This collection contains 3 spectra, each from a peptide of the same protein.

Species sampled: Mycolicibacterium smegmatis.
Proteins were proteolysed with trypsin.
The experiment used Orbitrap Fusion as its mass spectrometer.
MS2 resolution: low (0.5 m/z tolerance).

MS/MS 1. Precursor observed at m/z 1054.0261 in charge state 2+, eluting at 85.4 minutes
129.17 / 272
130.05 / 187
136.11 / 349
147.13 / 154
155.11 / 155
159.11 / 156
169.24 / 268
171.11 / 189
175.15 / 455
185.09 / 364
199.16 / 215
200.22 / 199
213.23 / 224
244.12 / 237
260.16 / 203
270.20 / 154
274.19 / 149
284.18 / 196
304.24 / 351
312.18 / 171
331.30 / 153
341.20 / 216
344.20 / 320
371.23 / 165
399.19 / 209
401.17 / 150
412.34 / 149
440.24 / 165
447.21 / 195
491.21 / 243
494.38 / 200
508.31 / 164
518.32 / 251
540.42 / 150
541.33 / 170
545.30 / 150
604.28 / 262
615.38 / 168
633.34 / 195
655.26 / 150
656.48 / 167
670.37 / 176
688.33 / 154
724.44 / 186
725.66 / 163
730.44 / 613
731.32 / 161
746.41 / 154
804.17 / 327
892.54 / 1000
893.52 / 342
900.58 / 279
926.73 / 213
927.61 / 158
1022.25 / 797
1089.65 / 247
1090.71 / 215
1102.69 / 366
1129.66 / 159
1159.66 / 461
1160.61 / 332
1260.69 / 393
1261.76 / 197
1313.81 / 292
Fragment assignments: {"b2": 129.17, "imm. Y": 136.11, "y1": 147.13, "b3": 244.12, "y2": 260.16, "y3": 331.30, "b4": 341.20, "a5": 412.34, "b5": 440.24, "y4": 494.38, "y6": 724.44, "y8": 892.54, "y8 M+1": 893.52, "y10": 1102.69, "y11": 1159.66, "y11 M+1": 1160.61, "y12": 1260.69, "y12 M+1": 1261.76}
Best match: GADPVM[+15.9949]M[+15.9949]LTGPIPATEYALK
Conf.: 99%
Other candidates: -

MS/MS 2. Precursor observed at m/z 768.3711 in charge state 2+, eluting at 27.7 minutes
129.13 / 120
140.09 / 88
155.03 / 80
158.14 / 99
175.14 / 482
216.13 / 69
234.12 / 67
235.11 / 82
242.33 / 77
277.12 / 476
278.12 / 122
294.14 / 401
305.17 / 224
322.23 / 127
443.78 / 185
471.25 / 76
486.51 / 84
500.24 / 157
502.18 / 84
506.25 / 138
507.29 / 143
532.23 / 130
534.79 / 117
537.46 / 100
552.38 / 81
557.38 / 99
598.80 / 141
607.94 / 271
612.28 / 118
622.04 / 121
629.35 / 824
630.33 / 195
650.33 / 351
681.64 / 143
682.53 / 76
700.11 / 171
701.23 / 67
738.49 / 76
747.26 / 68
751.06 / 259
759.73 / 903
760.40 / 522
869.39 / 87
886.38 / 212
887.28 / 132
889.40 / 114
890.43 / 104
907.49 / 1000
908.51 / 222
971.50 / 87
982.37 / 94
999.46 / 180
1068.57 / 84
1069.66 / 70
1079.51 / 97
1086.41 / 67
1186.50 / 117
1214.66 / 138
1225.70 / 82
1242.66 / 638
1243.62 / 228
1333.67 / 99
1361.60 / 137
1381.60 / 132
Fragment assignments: {"y1-NH3": 158.14, "y1": 175.14, "b2-NH3": 277.12, "b2": 294.14, "y2-NH3": 305.17, "y2": 322.23, "b7^2": 443.78, "b8^2": 500.24, "b10^2": 607.94, "b5-NH3": 612.28, "y10^2": 622.04, "b5": 629.35, "b5 M+1": 630.33, "y5": 650.33, "y11^2": 700.11, "precursor-H2O^2": 759.73, "b7-NH3": 869.39, "b7": 886.38, "b7 M+1": 887.28, "y7": 907.49, "y7 M+1": 908.51, "a8": 971.50, "b8-NH3": 982.37, "b8": 999.46, "b9-H2O": 1068.57, "b9-H2O M+1": 1069.66, "y9": 1079.51, "b9": 1086.41, "b10": 1214.66, "y10": 1242.66, "y10 M+1": 1243.62, "a11": 1333.67, "b11": 1361.60}
Best match: HRYGDQEISQFR
Conf.: 99%
Other candidates: -

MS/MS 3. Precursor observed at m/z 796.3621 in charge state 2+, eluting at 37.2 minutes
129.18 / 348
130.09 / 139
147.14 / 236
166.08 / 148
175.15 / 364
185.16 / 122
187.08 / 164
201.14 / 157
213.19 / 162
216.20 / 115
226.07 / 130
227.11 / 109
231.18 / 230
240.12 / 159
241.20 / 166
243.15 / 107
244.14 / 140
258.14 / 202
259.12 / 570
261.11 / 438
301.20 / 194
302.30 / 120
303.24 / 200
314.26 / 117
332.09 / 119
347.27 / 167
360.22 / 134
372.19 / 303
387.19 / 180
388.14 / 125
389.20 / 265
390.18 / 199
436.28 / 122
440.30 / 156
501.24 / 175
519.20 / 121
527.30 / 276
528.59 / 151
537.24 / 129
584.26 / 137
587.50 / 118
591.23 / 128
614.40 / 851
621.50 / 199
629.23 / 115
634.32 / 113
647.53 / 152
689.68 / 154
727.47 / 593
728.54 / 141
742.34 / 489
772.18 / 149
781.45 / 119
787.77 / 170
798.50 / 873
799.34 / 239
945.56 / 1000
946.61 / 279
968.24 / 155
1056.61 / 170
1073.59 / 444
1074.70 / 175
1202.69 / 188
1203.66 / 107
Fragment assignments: {"y1": 175.15, "a2": 231.18, "b2-H2O": 241.20, "b2": 259.12, "y2": 303.24, "b3-H2O": 372.19, "b3": 390.18, "y3": 440.30, "b4-H2O": 501.24, "b4": 519.20, "y4": 527.30, "y5": 614.40, "b5-H2O": 629.23, "y6": 727.47, "y6 M+1": 728.54, "y7-NH3": 781.45, "y7": 798.50, "y7 M+1": 799.34, "y8": 945.56, "y8 M+1": 946.61, "y9-NH3": 1056.61, "y9": 1073.59, "y9 M+1": 1074.70, "y10": 1202.69, "y10 M+1": 1203.66}
Best match: EEMEQFALSSHQR
Conf.: 99%
Other candidates: -

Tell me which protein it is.
Acetyl-CoA acetyltransferase (MSMEG_6008, A0R4Z5).

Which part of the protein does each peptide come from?
HRYGDQEISQFR (148-159), EEMEQFALSSHQR (173-185), GADPVMMLTGPIPATEYALK (272-291).

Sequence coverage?
45 of the 382 residues, or 12%.